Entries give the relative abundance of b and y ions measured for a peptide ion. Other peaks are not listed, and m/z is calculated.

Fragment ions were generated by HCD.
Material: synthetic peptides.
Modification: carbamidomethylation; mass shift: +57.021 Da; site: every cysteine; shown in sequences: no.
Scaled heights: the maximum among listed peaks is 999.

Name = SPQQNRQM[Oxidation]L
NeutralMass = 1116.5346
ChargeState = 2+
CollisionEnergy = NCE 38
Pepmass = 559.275
#mass/charge	RA	ion
132.102	119	y1+
185.092	521	b2+
279.137	109	y2+
313.151	195	b3+
420.210	98	b7++
515.759	271	y8++
563.297	185	y4+
677.340	478	y5+
711.353	98	b6+
805.398	999	y6+
933.457	717	y7+

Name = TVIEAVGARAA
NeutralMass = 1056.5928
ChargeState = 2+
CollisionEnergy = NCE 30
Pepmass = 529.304
#mass/charge	RA	ion
161.092	10	y2+
201.123	999	b2+
272.664	10	y6++
314.207	160	b3+
317.193	50	y3+
388.230	90	y4+
429.246	90	y9++
443.250	110	b4+
445.252	749	y5+
514.287	90	b5+
544.320	509	y6+
613.356	20	b6+
615.357	909	y7+
744.400	889	y8+
857.484	989	y9+

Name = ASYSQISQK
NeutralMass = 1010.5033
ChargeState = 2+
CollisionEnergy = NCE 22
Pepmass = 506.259
#mass/charge	RA	ion
147.113	150	y1+
159.076	360	b2+
275.171	60	y2+
322.140	50	b3+
362.203	420	y3+
409.172	90	b4+
427.224	999	y7++
470.740	230	y8++
475.287	200	y4+
537.230	80	b5+
603.346	220	y5+
650.314	120	b6+
690.378	829	y6+
737.346	20	b7+
853.441	669	y7+
865.405	50	b8+
940.473	100	y8+

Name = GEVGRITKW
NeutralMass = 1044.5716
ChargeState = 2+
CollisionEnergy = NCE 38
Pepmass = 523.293
#mass/charge	RA	ion
187.071	589	b2+
205.097	430	y1+
286.140	50	b3+
333.192	180	y2+
343.161	30	b4+
430.261	140	y7++
434.240	40	y3+
499.262	380	b5+
612.346	110	b6+
713.394	270	b7+
760.446	639	y6+
841.489	999	b8+
859.515	879	y7+

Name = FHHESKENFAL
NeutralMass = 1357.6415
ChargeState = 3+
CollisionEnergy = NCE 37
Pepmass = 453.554
#mass/charge	RA	ion
132.102	649	y1+
203.139	120	y2+
211.600	30	b3++
276.122	40	b4++
285.135	999	b2+
319.638	20	b5++
383.685	40	b6++
422.194	310	b3+
448.206	70	b7++
505.228	90	b8++
551.236	130	b4+
578.762	30	b9++
606.294	20	y10++
614.281	30	b10++
638.268	90	b5+
766.363	40	b6+
895.406	20	b7+
1009.449	20	b8+

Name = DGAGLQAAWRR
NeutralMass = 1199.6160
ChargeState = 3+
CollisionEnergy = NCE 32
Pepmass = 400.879
#mass/charge	RA	ion
173.056	360	b2+
175.119	290	y1+
244.093	40	b3+
294.672	30	y4++
301.114	10	b4+
330.190	90	y5++
331.220	10	y2+
394.220	290	y6++
450.762	160	y7++
479.272	999	y8++
514.791	320	y9++
517.299	20	y3+
543.302	110	y10++
588.336	30	y4+
659.374	40	y5+
787.432	20	y6+

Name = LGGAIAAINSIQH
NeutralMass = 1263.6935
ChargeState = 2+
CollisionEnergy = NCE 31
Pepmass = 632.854
#mass/charge	RA	ion
156.077	200	y1+
171.113	120	b2+
228.134	460	b3+
284.135	250	y2+
299.171	999	b4+
397.219	180	y3+
412.255	130	b5+
483.293	100	b6+
484.251	150	y4+
554.330	120	b7+
598.294	280	y5+
711.378	360	y6+
782.416	529	y7+
853.453	889	y8+
966.537	250	y9+
1037.574	30	y10+
1094.595	30	y11+
1151.617	70	y12+

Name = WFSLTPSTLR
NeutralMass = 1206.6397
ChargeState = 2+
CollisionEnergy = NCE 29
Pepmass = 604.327
#mass/charge	RA	ion
175.119	30	y1+
334.155	160	b2+
421.187	80	b3+
476.283	20	y4+
573.336	480	y5+
674.383	270	y6+
787.467	190	y7+
874.499	999	y8+
1021.568	210	y9+